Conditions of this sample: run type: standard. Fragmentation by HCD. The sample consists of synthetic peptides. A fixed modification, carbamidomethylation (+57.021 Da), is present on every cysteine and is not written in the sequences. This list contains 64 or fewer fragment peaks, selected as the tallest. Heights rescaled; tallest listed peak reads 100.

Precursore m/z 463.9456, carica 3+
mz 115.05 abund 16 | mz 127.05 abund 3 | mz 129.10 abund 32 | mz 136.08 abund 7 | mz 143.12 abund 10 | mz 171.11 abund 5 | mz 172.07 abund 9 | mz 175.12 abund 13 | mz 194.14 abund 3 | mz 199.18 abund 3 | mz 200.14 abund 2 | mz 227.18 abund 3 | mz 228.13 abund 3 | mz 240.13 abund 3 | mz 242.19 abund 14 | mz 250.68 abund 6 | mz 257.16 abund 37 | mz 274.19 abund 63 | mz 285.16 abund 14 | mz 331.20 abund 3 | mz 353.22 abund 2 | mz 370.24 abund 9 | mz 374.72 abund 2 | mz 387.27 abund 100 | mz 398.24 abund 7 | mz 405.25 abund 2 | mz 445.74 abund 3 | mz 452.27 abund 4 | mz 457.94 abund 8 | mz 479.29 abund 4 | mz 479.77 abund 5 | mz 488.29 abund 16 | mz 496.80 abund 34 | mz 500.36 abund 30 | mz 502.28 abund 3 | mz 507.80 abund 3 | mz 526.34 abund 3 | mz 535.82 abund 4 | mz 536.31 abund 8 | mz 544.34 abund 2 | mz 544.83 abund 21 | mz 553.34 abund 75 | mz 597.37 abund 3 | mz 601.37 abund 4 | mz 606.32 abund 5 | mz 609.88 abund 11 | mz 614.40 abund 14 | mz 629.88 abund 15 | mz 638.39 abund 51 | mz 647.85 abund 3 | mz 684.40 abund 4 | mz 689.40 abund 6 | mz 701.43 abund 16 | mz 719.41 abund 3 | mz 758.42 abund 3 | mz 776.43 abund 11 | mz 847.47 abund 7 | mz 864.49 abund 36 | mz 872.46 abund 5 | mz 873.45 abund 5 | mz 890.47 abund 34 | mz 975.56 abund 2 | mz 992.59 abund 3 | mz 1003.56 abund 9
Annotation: y_3+ = 387.27, y_9++ = 553.34, y_2+ = 274.19, y_11++ = 638.39, y_2-NH3+ = 257.16, y_7+ = 864.49, b_9+ = 890.47, y_8++ = 496.80, y_4+ = 500.36, y_9-NH3++ = 544.83, y_8-NH3++ = 488.29, b_2+ = 115.05, y_6+ = 701.43, y_11-NH3++ = 629.88, internal LK = 242.19, y_5+ = 614.40, b_4+ = 285.16, y_1+ = 175.12, y_10++ = 609.88, b_8+ = 776.43, internal GL-CO = 143.12, b_10+ = 1003.56, y_3-NH3+ = 370.24, b_3+ = 172.07, p-H2O+++ = 457.94, b_5+ = 398.24, imm Y = 136.08, y_7-NH3+ = 847.47, y_4++ = 250.68, b_7+ = 689.40, b_9-NH3+ = 873.45, b_9-H2O+ = 872.46, internal GL = 171.11, y_10-NH3++ = 601.37, y_6-NH3+ = 684.40, y_3++ = 194.14, b_10++ = 502.28, internal LL-CO = 199.18, y_5-NH3+ = 597.37, b_9++ = 445.74, b_8-H2O+ = 758.42, y_8+ = 992.59, internal NL = 228.13, internal LL = 227.18, b_6+ = 526.34, internal LKY = 405.25, internal NL-CO = 200.14, y_8-NH3+ = 975.56, y_9-H2O++ = 544.34
Candidates, best first:
#1 GGGLLKYSNLLVR [high]
Elemental formula: C63H108N18O17
Monoisotopic mass: 1388.8140 Da
Mass error: +0.7 ppm
Backbone bonds with an ion: 11 of 12